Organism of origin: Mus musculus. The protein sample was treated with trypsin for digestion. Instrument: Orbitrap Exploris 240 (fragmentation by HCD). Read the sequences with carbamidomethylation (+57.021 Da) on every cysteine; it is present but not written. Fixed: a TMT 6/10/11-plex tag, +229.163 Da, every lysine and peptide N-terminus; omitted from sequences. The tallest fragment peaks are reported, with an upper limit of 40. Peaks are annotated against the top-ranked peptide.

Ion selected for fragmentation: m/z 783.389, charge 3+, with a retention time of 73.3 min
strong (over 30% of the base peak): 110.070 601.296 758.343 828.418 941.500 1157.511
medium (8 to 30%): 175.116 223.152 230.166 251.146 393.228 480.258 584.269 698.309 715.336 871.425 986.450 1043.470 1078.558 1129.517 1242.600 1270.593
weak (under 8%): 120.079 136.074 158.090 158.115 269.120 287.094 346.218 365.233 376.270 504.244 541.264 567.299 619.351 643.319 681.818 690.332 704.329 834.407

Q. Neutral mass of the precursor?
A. It comes to 2347.145 Da, via (m/z − 1.00728) × 3.

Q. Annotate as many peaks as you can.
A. y1 +R at 175.116, y5 at 504.244, y6 +P at 601.296, y7 +N at 715.336, y8 +L at 828.418, y9 +L at 941.500, y10 +H at 1078.558, b1 +Y at 393.228, b2 +S at 480.258, b3 +Y at 643.319, b4 +D at 758.343, b5 +L at 871.425, b6 +N[Deamidated] at 986.450, b7 +G at 1043.470, b8 +N at 1157.511, b9 +L at 1270.593, b10++ +H at 704.329, y1-NH3 at 158.090, y6-NH3 at 584.269, y7-NH3 at 698.309, a1 at 365.233, a8 at 1129.517, a9 at 1242.600, int(LH-CO) at 223.152, int(LH) at 251.146, int(NPG) at 269.120, int(N[Deamidated]GN) at 287.094, imm. H at 110.070, imm. Y at 136.074, intact tag at 230.166

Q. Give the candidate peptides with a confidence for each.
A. {"YSYDLN[Deamidated]GNLHLLNPGNSAR": "confident"}